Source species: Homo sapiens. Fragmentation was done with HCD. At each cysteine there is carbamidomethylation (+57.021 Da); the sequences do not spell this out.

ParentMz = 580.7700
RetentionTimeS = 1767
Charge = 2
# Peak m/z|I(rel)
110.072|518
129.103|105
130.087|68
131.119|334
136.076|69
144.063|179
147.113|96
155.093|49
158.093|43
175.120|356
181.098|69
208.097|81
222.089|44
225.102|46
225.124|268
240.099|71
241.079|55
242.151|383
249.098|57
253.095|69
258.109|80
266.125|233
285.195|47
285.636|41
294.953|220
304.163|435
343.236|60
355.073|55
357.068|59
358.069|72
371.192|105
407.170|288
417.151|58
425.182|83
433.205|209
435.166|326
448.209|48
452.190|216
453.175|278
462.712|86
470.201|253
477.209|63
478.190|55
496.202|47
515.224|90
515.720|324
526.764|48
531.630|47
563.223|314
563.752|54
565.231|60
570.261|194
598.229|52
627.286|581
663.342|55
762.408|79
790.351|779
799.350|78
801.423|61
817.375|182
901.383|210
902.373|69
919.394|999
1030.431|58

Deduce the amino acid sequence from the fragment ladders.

Converting the precursor at m/z 580.7700 (2+) to neutral mass gives 1159.525 Da.

In the y series, reading runs from the C-terminus and begins at water plus a proton (19.018):
y1 175.120: +156.102 = R
y2 304.163: +129.043 = E
y3 433.205: +129.042 = E
y4 570.261: +137.056 = H
y5 627.286: +57.025 = G
y6 790.351: +163.065 = Y
y7 919.394: +129.043 = E
Intact peptide (MH+) less the final y ion: 241.14 = possibly L/I + Q

The b series is read from the N-terminus and starts from a proton (1.007):
b2 242.151: +241.144 = possibly L/I + Q
b3 371.192: +129.041 = E

These singly charged ions give only part of the sequence: <241.144>EYGHEER.

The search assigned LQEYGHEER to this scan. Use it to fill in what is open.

Gap 241.144 -> LQ (241.143)
Total: 1159.526 Da calculated, 1159.525 Da from the precursor.

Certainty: 0.99
Fragment assignments: 110.072 imm. H, 136.076 imm. Y, 158.093 y1-NH3, 175.120 y1, 225.124 b2-NH3, 240.099 internal QE-H2O, 242.151 b2, 258.109 internal QE, 285.636 y4++, 304.163 y2, 371.192 b3, 433.205 y3, 453.175 internal GHEE, 515.224 y8-H2O++, 515.720 y8-NH3++, 570.261 y4, 627.286 y5, 790.351 y6, 901.383 y7-H2O, 902.373 y7-NH3, 919.394 y7, 1030.431 y8-NH3